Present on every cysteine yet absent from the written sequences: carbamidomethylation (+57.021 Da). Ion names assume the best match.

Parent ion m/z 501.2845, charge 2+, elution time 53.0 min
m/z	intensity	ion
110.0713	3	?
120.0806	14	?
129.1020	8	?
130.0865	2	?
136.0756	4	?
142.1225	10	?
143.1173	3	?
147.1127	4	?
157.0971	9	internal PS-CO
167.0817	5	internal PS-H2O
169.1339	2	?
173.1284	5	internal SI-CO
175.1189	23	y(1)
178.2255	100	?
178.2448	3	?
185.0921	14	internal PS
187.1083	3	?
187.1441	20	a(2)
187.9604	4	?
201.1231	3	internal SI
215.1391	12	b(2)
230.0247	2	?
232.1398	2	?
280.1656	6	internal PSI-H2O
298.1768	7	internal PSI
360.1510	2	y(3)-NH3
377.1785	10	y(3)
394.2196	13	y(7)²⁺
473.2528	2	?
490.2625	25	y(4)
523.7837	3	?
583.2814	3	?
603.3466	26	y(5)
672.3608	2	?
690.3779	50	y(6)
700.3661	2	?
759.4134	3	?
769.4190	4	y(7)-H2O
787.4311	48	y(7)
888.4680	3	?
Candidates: {"ITPSILSDR": "99%"}
Elemental formula: C43H76N12O15
Mass error: -0.9 ppm
Explained intensity: 61%
Bond coverage: 6 of 8
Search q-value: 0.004
Neutral mass: 1000.554 Da
Termini: one end was not made by the enzyme
Order taken from the database: I1-T2, S7-D8

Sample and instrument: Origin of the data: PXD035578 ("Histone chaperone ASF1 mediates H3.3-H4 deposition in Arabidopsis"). The sample originates from Arabidopsis thaliana. Sample conditions: strain: Col-0; method: IP-MS, 140 min gradient, Orbitrap. Protein cleavage by trypsin. Fragmented by HCD.